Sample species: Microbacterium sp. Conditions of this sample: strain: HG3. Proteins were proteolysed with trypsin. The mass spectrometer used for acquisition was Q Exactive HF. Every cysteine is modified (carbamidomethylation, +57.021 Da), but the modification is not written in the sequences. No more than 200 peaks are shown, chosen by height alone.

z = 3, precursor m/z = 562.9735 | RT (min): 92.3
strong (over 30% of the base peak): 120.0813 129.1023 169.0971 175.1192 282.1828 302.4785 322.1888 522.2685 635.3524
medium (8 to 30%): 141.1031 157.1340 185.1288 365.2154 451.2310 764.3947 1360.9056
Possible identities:
- IAPALTIGDAELAEFR, firm
PTMs: none
Theoretical neutral mass: 1685.8988 Da
Error: -0.1 ppm
Backbone bonds with an ion: 8 of 15
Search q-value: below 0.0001
Order not shown by the fragments: I1-A2, A4-A10
Annotation: immonium F 120.0813, AP-CO internal 141.1031, a2+ 157.1340, AP internal 169.0971, y1+ 175.1192, b2+ 185.1288, b3+ 282.1828, y2+ 322.1888, y3+ 451.2310, y4+ 522.2685, y5+ 635.3524, y6+ 764.3947